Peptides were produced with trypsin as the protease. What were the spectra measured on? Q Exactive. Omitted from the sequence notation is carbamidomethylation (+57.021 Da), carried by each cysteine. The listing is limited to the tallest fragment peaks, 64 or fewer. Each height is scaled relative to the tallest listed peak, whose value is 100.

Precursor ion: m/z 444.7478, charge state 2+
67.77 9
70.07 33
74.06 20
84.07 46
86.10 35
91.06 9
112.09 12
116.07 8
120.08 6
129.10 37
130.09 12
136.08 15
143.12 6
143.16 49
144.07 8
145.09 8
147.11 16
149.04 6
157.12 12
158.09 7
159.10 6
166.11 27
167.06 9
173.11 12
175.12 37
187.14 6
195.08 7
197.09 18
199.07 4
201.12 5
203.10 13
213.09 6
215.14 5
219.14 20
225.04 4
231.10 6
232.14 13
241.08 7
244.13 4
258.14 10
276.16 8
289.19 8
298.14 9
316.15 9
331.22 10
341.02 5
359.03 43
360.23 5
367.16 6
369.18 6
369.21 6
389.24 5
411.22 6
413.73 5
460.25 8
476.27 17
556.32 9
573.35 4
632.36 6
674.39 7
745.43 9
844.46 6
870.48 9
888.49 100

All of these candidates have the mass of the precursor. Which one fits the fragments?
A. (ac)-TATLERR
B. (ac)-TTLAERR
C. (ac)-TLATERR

A
Matching the b and y ions to the spectrum gives 7 for A, 4 for B and 4 for C.

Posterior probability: 0.99
Peak identities: 888.49 -> prec, 175.12 -> y1, 86.10 -> immonium L/I, 74.06 -> immonium T, 197.09 -> b2-H2O, 112.09 -> immonium R-NH3, 331.22 -> y2, 745.43 -> y6, 316.15 -> b3, 298.14 -> b3-H2O, 556.32 -> y4-NH3, 144.07 -> b1, 116.07 -> a1, 158.09 -> y1-NH3, 674.39 -> y5, 411.22 -> b4-H2O, 573.35 -> y4